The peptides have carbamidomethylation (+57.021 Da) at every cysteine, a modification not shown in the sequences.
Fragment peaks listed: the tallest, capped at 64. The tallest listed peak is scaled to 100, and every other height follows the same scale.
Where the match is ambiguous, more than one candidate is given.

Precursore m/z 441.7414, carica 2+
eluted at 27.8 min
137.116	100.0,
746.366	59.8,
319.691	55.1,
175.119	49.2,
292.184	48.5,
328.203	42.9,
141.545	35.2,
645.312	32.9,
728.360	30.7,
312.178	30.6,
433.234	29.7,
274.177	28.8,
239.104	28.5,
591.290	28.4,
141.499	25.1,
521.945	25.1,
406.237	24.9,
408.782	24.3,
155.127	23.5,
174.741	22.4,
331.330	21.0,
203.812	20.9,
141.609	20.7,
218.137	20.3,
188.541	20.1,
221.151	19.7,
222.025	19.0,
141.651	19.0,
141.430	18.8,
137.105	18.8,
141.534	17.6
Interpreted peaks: 155.13 = y1 | 292.18 = y2 | 645.31 = y5 | 746.37 = y6 | 591.29 = b5 | 728.36 = b6 | 137.12 = y1-H2O | 274.18 = y2-H2O | 433.23 = precursor-NH3++
Matches: {"K[+8.0142]TESHHK[+8.0142]": 0.99}
PTMs: a heavy SILAC label on K1 and a heavy SILAC label on K7 | Chemical formula: C24[13C]12H59N9[15N]4O12 | Calculated mass: 881.4690 Da | Mass error: -0.9 ppm | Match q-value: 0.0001 | Precursor neutral mass: 881.468 Da | Residues the ladder does not order: E3-H5

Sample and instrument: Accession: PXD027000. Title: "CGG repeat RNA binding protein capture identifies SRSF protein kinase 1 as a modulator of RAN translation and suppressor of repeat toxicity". The material is from Homo sapiens. The sample: strain: HEK293T; material: cells; extract: FLAG pull-down of PP7-tagged RNA. The protein sample was treated with trypsin for digestion. Mass spectrometer Orbitrap Fusion, fragmentation HCD.